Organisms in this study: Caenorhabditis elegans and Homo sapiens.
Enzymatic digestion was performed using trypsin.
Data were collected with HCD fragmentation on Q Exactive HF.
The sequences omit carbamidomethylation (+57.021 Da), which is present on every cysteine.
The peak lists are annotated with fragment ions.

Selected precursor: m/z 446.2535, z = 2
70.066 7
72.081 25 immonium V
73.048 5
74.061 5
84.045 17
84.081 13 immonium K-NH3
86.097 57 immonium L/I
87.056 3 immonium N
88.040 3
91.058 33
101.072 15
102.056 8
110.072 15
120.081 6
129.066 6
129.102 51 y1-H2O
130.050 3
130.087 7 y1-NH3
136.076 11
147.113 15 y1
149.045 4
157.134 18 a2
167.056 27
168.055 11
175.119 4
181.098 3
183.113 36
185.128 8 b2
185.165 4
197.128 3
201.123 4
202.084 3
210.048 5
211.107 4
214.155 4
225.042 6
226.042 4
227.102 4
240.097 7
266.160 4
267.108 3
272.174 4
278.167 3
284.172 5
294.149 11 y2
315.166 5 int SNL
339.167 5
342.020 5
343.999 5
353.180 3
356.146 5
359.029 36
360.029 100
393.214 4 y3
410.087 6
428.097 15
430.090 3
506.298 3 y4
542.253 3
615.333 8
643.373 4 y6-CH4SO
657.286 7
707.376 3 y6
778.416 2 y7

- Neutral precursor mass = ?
  The value is 890.492 Da, the product of (m/z − 1.00728) and 2.

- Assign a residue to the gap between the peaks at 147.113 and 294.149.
  The interval measures 147.036 and matches methionine (M) with oxidation, residue mass 147.035.

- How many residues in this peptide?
  A total of 8 residues.

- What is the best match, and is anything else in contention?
  LASNLVM(ox)K (confidence 0.99)

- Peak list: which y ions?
  y1, y2, y3, y4, y6 and y7.